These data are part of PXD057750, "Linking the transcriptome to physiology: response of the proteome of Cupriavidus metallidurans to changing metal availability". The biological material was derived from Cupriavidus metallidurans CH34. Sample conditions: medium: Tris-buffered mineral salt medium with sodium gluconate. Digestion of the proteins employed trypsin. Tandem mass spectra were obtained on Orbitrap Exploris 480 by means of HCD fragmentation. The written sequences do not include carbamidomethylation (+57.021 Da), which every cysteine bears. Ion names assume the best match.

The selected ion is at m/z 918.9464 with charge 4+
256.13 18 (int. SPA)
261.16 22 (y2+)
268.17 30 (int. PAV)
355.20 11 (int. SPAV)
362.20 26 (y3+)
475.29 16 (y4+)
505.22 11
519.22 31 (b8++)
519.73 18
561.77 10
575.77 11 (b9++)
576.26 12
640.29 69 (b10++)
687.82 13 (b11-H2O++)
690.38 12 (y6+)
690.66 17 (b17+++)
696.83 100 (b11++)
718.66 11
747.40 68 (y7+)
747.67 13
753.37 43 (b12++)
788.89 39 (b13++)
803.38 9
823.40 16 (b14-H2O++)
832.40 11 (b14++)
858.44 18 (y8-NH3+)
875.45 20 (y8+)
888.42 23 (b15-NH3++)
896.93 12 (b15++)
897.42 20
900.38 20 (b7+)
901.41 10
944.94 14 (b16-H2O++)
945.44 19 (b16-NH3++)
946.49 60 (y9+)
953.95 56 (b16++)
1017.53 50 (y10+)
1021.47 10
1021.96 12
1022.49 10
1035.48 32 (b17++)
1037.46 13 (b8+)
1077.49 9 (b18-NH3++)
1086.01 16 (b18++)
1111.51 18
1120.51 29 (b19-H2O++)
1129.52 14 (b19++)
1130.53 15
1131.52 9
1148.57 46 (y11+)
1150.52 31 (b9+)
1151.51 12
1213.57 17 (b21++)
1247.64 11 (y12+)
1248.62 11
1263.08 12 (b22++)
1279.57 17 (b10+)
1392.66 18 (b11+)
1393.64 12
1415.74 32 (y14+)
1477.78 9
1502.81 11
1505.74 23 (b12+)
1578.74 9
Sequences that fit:
1. ENQRQEDHIELIASENYTSPAVMAAQGSQLTNK	high
Monoisotopic mass: 3671.7486 Da
Precursor mass error: +2.2 ppm
Bonds covered: 23 of 32
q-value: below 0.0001
Taxon: Cupriavidus metallidurans
Order not fixed by the main ion series: E1-D7, P20-A21, S28-Q29, N32-K33